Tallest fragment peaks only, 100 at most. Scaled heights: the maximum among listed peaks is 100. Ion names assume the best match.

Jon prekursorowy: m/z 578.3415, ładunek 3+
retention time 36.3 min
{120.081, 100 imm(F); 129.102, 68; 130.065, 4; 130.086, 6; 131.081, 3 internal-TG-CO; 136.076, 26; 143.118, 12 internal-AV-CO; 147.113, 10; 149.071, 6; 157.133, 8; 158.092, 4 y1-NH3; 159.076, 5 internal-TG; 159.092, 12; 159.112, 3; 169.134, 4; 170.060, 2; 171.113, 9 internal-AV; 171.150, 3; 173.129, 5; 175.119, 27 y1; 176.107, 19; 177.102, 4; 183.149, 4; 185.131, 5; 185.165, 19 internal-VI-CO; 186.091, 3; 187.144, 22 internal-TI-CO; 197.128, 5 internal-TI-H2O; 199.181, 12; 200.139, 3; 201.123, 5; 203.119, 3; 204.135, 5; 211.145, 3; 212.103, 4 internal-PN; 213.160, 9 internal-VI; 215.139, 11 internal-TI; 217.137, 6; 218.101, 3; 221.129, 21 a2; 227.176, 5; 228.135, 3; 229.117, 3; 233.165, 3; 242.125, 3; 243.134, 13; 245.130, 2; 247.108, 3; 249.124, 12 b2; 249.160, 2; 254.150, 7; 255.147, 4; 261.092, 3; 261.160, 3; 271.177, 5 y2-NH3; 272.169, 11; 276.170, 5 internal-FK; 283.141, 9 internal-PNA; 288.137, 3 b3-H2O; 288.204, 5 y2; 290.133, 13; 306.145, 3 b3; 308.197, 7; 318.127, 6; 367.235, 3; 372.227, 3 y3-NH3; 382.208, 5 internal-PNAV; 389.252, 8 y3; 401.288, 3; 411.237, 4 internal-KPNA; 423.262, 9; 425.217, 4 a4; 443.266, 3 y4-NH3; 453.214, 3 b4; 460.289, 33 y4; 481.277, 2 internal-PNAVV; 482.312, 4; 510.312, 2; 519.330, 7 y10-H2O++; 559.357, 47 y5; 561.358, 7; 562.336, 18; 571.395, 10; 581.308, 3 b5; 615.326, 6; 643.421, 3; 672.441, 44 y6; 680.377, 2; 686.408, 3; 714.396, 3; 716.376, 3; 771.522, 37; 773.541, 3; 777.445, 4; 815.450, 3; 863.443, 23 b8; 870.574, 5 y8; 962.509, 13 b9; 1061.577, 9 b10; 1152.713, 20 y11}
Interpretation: FTGFKPNAVVIVATIR
Conf.: secure
Close rivals: nothing close
Modified residues: none | Calculated monoisotopic mass: 1732.0036 Da | Mass error: -0.5 ppm | Explained intensity: 54% | Bonds covered: 12 of 15 | Measured neutral mass: 1732.003 Da | Order not shown by the fragments: F1-T2, P6-A8

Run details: The digest was prepared with trypsin. Instrument and fragmentation method: Q Exactive HF, HCD.